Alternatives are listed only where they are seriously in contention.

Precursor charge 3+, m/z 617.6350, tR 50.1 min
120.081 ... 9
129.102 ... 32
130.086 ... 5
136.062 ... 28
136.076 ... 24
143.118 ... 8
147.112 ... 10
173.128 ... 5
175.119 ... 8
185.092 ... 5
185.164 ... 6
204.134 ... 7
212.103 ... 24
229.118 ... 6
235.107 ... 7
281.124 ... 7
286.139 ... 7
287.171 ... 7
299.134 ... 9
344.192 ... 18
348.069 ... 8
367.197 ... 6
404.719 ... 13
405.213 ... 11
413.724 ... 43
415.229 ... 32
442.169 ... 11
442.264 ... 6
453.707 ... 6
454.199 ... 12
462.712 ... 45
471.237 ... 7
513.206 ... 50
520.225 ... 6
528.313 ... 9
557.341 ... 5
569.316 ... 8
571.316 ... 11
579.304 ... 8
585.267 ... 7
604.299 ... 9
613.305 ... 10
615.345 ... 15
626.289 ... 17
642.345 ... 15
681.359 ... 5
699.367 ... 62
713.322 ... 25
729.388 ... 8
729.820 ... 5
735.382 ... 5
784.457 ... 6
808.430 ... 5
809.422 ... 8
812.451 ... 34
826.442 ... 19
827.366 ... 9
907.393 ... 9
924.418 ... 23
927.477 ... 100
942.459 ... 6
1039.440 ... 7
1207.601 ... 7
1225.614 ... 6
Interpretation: KLAEEAGIDPNSIAGT[Phospho]GK
Confidence: almost certain, 99%
Lower-ranked matches: none
Mods: phosphorylation on T16
Calculated monoisotopic mass: 1849.8823 Da
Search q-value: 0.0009
From protein: Dihydrolipoyllysine-residue succinyltransferase component of 2-oxoglutarate dehydrogenase complex (sucB, Q9I3D2)
Protein's organism: Pseudomonas aeruginosa
Residues the ladder does not order: K1-E4, E5-A6, G15-T16
Peak labels: b9 (927.477), b7 (699.367), y5 (513.206), y9++ (462.712), y9-H3PO4++ (413.724), b8 (812.451), y1-H2O (129.102), y5-H3PO4 (415.229), y7 (713.322), PN internal (212.103), y9 (924.418), y9-H3PO4 (826.442), y4-H3PO4 (344.192), y6 (626.289), b6 (642.345), y7-H3PO4 (615.345), y9-NH3++ (454.199), y4 (442.169), b12++ (613.305), y1 (147.112), y6-H3PO4 (528.313), PNS internal (299.134), y9-NH3 (907.393), y8 (827.366), b12-H2O++ (604.299), y8-H3PO4 (729.388), GID internal (286.139), y2 (204.134), y10-H3PO4++ (471.237), y3-H3PO4 (287.171), PNS-H2O internal (281.124), b12-H2O (1207.601), y10 (1039.440), y10++ (520.225), b12 (1225.614), y9-H2O++ (453.707), a8 (784.457), ID internal (229.118), b4 (442.264), b7-H2O (681.359), y1-NH3 (130.086)

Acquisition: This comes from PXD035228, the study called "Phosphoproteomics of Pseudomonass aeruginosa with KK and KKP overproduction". Derived from Pseudomonas aeruginosa PAO1. LB cultures with L-arabinose induction; urea lysis, trypsin digestion, reduction/alkylation, phosphopeptide enrichment; nano-LC (EASY-nLC 1000, 15 cm C18) with data-dependent MS/MS on Q Exactive Plus/HF; MaxQuant search. The sample: strain: PAO1; genotype: overexpression of pfkA-pfkB-pfpC (KKP) from pHERD20T; treatment: L-arabinose induction; medium: LB with ampicillin. The proteins were cleaved with trypsin. Spectra were recorded on Q Exactive HF using HCD fragmentation.